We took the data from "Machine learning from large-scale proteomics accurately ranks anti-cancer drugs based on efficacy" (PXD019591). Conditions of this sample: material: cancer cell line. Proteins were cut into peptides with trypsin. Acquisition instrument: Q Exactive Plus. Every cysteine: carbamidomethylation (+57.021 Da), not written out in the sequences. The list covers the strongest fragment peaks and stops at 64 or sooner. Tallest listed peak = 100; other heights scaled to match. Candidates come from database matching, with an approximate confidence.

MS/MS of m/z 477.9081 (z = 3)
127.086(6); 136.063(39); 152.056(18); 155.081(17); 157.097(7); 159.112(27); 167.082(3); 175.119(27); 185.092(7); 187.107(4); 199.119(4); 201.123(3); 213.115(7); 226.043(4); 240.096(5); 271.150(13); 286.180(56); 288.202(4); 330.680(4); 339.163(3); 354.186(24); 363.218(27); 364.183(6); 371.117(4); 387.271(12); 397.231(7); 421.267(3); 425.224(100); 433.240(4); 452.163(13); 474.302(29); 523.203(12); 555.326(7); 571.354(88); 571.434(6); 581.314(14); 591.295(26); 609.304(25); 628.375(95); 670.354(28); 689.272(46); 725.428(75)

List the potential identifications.
RNT(+79.97)APSPGPSVIR [99%]

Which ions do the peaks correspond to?
  127.086 internal PG-CO
  155.081 internal PG
  157.097 internal PS-CO
  159.112 internal SV-CO
  167.082 internal PS-H2O
  175.119 y1
  185.092 internal PS
  187.107 internal SV
  213.115 b4-H3PO4^2+
  271.150 b2
  286.180 y5^2+
  288.202 y2
  339.163 internal PSPG
  354.186 b3-H3PO4
  363.218 y7^2+
  387.271 y3
  425.224 b4-H3PO4
  452.163 b3
  474.302 y4
  523.203 b4
  571.354 y5
  609.304 b6-H3PO4
  628.375 y6
  689.272 b6-H2O
  725.428 y7

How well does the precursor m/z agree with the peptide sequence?
That is an error of -0.5 ppm, since the calculated m/z is 477.9083.

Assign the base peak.
The peak at m/z 425.224 belongs to b4-H3PO4, i.e. the first 4 residues (RNTA), charge 1+ after loss of phosphoric acid.